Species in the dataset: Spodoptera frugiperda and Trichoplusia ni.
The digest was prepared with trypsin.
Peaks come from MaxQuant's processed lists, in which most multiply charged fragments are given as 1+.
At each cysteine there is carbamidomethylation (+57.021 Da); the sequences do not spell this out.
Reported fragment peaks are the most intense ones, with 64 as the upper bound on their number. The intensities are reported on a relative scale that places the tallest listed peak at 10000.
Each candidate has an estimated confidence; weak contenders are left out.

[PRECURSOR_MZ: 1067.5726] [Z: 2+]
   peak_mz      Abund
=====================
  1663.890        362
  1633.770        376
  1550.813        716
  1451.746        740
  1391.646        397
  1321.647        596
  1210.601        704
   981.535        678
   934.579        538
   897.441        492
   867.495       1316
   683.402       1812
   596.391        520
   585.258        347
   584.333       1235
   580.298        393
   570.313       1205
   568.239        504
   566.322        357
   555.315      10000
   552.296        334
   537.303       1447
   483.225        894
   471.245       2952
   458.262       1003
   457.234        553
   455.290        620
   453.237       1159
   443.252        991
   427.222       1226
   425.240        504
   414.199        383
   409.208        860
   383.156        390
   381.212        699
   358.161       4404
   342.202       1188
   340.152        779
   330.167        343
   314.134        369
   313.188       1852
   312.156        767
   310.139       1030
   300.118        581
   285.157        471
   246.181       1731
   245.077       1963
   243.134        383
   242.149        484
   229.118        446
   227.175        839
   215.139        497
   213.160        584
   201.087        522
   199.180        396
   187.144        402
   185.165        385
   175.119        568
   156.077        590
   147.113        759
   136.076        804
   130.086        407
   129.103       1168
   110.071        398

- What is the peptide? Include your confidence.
  EDLILVLQNDNPSKPPDVK (0.99)

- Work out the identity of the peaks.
  y(1)-H2O at 129.103, y(1)-NH3 at 130.086, y(1) at 147.113, int. LV-CO at 185.165, int. LI-CO at 199.180, int. LV at 213.160, int. LI at 227.175, int. DL at 229.118, int. LQ at 242.149, b(2) at 245.077, y(2) at 246.181, int. PPD at 310.139, int. PDV at 312.156, int. PSK at 313.188, a(3) at 330.167, b(3)-H2O at 340.152, int. DLI at 342.202, b(3) at 358.161, int. PPDV at 409.208, a(4) at 443.252, b(4)-H2O at 453.237, int. DLIL at 455.290, y(4) at 458.262, b(4) at 471.245, y(5)-H2O at 537.303, y(5) at 555.315, b(5)-H2O at 566.322, b(5) at 584.333, b(6) at 683.402, y(8) at 867.495, y(9) at 981.535, y(11) at 1210.601, y(12)-NH3 at 1321.647, b(13) at 1451.746, y(14) at 1550.813, y(15) at 1663.890

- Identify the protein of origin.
  tRNA (cytosine(34)-C(5))-methyltransferase (LOC118277603, A0A9R0DS07, Spodoptera frugiperda), residues 602 to 620; number of other genes with the same peptide: 1.

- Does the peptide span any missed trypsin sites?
  No missed cleavages.